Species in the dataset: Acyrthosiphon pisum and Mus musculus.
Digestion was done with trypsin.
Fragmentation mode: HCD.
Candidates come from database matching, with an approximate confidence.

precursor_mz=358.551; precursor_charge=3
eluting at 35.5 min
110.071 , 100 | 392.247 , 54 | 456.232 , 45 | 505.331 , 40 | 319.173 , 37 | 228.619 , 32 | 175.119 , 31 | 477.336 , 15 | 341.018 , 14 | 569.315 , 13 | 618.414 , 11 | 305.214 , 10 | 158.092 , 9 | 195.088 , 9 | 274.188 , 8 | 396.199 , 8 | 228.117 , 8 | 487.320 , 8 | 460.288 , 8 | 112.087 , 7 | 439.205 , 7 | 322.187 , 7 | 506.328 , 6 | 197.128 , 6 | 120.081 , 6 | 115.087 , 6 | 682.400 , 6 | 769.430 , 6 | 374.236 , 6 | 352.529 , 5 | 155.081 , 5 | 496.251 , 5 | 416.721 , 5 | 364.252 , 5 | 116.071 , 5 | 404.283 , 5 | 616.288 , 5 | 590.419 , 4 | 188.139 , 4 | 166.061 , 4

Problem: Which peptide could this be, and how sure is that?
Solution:
1) (+304.21)-SIIHGSR, probability 99%

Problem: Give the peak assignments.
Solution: 110.071 [H immonium]; 112.087 [R-NH3 immonium]; 158.092 [y1-NH3]; 175.119 [y1]; 195.088 [HG internal]; 228.619 [y4 2+]; 305.214 [intact tag]; 319.173 [y3]; 364.252 [a1]; 392.247 [b1]; 439.205 [y4-NH3]; 456.232 [y4]; 477.336 [a2]; 487.320 [b2-H2O]; 505.331 [b2]; 569.315 [y5]; 590.419 [a3]; 618.414 [b3]; 682.400 [y6]

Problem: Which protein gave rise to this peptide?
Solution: Dipeptidyl peptidase 9 (Dpp9, Q8BVG4, Mus musculus), residues 35 to 41.

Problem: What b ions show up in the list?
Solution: b1, b2 and b3.

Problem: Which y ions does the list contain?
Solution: y1, y3, y4, y5 and y6.

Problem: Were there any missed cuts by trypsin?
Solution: No missed cleavages.